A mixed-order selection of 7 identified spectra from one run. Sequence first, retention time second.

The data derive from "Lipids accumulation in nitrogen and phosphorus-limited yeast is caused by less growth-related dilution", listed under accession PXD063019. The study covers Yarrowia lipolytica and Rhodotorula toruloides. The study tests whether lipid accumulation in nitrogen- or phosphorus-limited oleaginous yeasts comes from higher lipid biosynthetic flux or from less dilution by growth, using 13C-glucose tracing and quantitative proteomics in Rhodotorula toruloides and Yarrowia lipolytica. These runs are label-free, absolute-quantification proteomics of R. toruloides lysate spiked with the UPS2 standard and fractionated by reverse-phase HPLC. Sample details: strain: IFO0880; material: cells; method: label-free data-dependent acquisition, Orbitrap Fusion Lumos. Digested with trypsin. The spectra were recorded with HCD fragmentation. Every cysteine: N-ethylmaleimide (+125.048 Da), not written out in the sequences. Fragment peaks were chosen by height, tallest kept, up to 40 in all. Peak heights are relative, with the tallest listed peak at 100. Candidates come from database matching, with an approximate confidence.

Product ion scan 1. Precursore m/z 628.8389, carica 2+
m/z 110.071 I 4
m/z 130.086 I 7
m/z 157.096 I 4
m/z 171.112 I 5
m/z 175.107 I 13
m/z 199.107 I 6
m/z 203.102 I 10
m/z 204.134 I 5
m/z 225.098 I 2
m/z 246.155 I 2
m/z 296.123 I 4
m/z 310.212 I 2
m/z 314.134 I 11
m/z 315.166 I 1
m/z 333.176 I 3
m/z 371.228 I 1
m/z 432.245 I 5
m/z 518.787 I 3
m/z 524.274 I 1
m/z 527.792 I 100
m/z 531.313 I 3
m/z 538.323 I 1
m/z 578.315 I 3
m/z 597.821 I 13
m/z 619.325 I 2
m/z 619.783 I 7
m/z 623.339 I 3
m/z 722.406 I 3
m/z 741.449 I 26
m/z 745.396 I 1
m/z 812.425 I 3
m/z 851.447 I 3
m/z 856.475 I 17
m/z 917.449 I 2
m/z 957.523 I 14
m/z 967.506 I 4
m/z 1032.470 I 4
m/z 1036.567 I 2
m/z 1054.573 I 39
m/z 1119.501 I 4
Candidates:
#1 TTPTDPIVVEGK [0.99]
Labelled peaks:
ion	m/z
y(1)-NH3	130.09
internal-TP-CO	171.11
a(2)	175.11
internal-TP	199.11
b(2)	203.10
y(2)	204.13
internal-PTD-H2O	296.12
internal-PIV	310.21
internal-PTD	314.13
y(3)-H2O	315.17
y(3)	333.18
y(7)²⁺	371.23
y(4)	432.25
y(10)-H2O²⁺	518.79
internal-PTDPI	524.27
y(10)²⁺	527.79
y(5)	531.31
internal-PIVVE	538.32
y(11)²⁺	578.32
internal-PTDPIV	623.34
y(7)	741.45
y(8)	856.48
y(9)	957.52
y(10)-H2O	1036.57
y(10)	1054.57
Eluted at 42.4 min

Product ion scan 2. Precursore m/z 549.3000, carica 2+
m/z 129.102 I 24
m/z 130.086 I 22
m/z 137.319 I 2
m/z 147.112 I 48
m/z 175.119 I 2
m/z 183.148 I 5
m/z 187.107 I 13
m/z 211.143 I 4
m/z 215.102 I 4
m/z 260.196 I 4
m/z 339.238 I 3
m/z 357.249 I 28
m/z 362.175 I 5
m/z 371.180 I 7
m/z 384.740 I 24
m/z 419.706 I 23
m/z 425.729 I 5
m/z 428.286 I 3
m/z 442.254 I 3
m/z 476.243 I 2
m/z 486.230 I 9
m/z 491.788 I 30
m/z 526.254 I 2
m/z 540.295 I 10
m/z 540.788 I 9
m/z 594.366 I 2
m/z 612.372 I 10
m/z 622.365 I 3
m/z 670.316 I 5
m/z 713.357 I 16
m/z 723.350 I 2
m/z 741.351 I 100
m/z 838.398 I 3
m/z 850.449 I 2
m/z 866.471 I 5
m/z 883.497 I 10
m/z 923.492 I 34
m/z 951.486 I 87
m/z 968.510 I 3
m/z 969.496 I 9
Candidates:
#1 DVDRPSAPLK [0.99]
Labelled peaks:
ion	m/z
y(1)-H2O	129.10
y(1)-NH3	130.09
y(1)	147.11
internal-PL-CO	183.15
a(2)	187.11
internal-PL	211.14
b(2)	215.10
y(2)	260.20
y(3)-H2O	339.24
y(3)	357.25
b(7)-H2O²⁺	362.18
b(7)²⁺	371.18
y(7)²⁺	384.74
b(8)²⁺	419.71
y(4)	428.29
y(8)²⁺	442.25
b(9)²⁺	476.24
b(4)	486.23
y(9)²⁺	491.79
p-H2O²⁺	540.30
p-NH3²⁺	540.79
y(6)-H2O	594.37
y(6)	612.37
b(6)	670.32
a(7)	713.36
b(7)	741.35
b(8)	838.40
y(8)-NH3	866.47
y(8)	883.50
a(9)	923.49
b(9)	951.49
Eluted at 27.3 min

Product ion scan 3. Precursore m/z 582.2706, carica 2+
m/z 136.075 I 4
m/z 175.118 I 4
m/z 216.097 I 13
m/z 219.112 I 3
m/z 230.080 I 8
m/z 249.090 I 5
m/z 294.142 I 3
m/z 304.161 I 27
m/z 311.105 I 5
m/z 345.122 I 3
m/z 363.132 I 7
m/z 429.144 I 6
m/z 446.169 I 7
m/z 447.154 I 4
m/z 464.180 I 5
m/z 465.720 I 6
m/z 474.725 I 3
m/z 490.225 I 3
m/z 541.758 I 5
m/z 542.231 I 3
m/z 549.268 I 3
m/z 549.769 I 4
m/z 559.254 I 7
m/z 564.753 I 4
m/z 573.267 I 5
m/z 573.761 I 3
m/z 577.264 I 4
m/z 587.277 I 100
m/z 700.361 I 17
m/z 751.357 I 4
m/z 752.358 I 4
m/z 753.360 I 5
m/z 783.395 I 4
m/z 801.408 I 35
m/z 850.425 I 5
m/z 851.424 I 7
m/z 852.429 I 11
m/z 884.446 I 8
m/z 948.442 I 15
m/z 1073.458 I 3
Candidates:
#1 TNM[+15.9949]TLPADER [0.99]
Labelled peaks:
ion	m/z
y(1)	175.12
b(2)	216.10
internal-M[+15.9949]T	249.09
y(5)²⁺	294.14
y(2)	304.16
b(3)-H2O	345.12
b(3)	363.13
b(4)-H2O	446.17
b(4)-NH3	447.15
b(4)	464.18
y(8)-H2O²⁺	465.72
y(8)²⁺	474.73
y(4)	490.23
a(5)	549.27
b(5)-H2O	559.25
p-H2O²⁺	573.27
p-NH3²⁺	573.76
b(5)	577.26
y(5)	587.28
y(6)	700.36
y(7)-H2O	783.40
y(7)	801.41
y(8)-CH4SO	884.45
y(8)	948.44
Eluted at 22.1 min

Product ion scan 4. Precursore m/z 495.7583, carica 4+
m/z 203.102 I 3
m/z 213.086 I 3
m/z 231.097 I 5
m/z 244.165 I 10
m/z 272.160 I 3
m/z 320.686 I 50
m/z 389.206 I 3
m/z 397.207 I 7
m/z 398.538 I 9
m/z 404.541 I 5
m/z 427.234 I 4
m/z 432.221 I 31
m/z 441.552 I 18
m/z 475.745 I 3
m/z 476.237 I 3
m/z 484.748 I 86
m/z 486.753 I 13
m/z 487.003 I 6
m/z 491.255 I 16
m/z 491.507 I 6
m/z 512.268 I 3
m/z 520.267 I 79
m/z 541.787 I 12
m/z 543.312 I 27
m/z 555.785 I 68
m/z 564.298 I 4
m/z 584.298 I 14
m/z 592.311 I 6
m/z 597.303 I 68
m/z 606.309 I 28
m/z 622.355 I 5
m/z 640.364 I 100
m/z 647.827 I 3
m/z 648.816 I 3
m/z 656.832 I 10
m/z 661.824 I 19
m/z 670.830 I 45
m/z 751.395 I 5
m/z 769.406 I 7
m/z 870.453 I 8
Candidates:
#1 RPRPTSSADAATEPPTTPK [0.99]
Labelled peaks:
ion	m/z
internal-TT	203.10
internal-TE-H2O	213.09
internal-TE	231.10
y(2)	244.17
y(5)²⁺	272.16
y(6)²⁺	320.69
internal-PPTT	397.21
b(12)³⁺	404.54
b(8)²⁺	427.23
b(9)-H2O²⁺	475.75
b(9)-NH3²⁺	476.24
b(9)²⁺	484.75
p-H2O⁴⁺	491.26
p-H2O⁴⁺ isotope	491.51
b(10)²⁺	520.27
y(5)	543.31
b(11)²⁺	555.79
b(12)-H2O²⁺	597.30
b(12)²⁺	606.31
y(6)-H2O	622.36
y(6)	640.36
b(13)-H2O²⁺	661.82
b(13)²⁺	670.83
y(7)-H2O	751.40
y(7)	769.41
y(8)	870.45
Eluted at 20.6 min

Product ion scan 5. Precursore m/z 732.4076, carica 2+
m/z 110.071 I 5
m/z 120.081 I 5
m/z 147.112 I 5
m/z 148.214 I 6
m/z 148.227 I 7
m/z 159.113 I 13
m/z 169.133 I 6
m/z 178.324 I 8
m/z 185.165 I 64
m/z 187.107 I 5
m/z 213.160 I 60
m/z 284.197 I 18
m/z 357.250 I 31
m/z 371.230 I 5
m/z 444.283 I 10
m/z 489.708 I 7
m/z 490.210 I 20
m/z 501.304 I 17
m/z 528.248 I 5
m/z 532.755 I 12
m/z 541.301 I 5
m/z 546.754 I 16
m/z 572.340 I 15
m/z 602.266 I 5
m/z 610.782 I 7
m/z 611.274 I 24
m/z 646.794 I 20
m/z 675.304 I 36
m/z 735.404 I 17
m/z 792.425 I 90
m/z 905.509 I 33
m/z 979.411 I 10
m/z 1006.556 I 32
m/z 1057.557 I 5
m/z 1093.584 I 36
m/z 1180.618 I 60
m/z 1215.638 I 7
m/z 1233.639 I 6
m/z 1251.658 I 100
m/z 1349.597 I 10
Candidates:
#1 VLASSTLGYAGSPLK [0.99]
Labelled peaks:
ion	m/z
y(1)	147.11
a(2)	185.17
b(2)	213.16
b(3)	284.20
y(3)	357.25
b(4)	371.23
y(4)	444.28
y(5)	501.30
b(6)-H2O	541.30
y(6)	572.34
y(7)	735.40
y(8)	792.43
y(9)	905.51
y(10)	1006.56
y(11)	1093.58
y(12)	1180.62
y(13)-H2O	1233.64
y(13)	1251.66
Eluted at 56.2 min

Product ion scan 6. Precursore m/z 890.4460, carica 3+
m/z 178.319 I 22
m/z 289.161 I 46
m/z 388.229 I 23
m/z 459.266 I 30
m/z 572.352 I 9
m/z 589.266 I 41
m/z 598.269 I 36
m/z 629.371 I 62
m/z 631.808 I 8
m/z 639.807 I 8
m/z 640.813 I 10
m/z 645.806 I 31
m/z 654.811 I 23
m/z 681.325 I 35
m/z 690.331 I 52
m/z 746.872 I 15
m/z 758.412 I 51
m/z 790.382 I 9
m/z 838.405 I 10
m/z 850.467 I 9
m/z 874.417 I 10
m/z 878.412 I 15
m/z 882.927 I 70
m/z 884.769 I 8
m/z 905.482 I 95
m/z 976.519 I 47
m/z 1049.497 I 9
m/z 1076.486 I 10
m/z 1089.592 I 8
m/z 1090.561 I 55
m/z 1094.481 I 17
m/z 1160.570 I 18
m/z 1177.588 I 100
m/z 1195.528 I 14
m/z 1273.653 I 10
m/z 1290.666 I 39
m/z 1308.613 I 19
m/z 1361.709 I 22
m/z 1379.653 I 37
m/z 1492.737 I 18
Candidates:
#1 TGANGPGHSVSETLALSNAFEGLAVGGR [0.99]
Labelled peaks:
ion	m/z
y(3)	289.16
y(4)	388.23
y(5)	459.27
y(6)	572.35
b(13)-H2O²⁺	589.27
b(13)²⁺	598.27
y(7)	629.37
b(14)-H2O²⁺	645.81
b(14)²⁺	654.81
b(15)-H2O²⁺	681.33
b(15)²⁺	690.33
b(16)²⁺	746.87
y(8)	758.41
b(17)²⁺	790.38
b(18)-H2O²⁺	838.41
b(19)-NH3²⁺	874.42
b(10)	878.41
b(19)²⁺	882.93
p-NH3³⁺	884.77
y(9)	905.48
y(10)	976.52
b(22)²⁺	1049.50
y(11)	1090.56
b(12)	1094.48
y(12)-NH3	1160.57
y(12)	1177.59
b(13)	1195.53
y(13)-NH3	1273.65
y(13)	1290.67
b(14)	1308.61
y(14)	1361.71
b(15)	1379.65
b(16)	1492.74
Eluted at 80.0 min

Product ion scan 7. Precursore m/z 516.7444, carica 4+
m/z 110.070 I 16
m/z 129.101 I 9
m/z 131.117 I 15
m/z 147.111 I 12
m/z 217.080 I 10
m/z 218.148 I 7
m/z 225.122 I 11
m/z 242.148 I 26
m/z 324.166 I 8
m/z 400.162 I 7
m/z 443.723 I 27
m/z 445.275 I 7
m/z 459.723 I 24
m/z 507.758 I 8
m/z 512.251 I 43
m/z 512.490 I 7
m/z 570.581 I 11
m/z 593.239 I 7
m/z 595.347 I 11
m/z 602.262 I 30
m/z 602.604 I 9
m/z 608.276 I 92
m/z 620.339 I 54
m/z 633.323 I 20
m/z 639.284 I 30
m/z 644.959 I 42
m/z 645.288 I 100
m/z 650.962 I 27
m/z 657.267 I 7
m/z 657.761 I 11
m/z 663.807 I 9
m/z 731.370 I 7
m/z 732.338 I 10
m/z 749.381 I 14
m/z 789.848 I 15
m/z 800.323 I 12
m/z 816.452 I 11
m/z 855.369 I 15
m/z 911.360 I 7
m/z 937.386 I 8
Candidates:
#1 IQLMDHTSDHHEPGTFAK [0.99]
Labelled peaks:
ion	m/z
immonium H	110.07
y(1)-H2O	129.10
y(1)	147.11
y(2)	218.15
b(2)-NH3	225.12
b(2)	242.15
y(8)²⁺	443.72
y(9)²⁺	512.25
p-NH3⁴⁺	512.49
y(15)³⁺	570.58
y(16)³⁺	608.28
y(6)	620.34
y(17)³⁺	650.96
y(12)²⁺	663.81
y(7)-H2O	731.37
y(13)²⁺	732.34
y(7)	749.38
y(14)²⁺	789.85
y(15)²⁺	855.37
Eluted at 35.5 min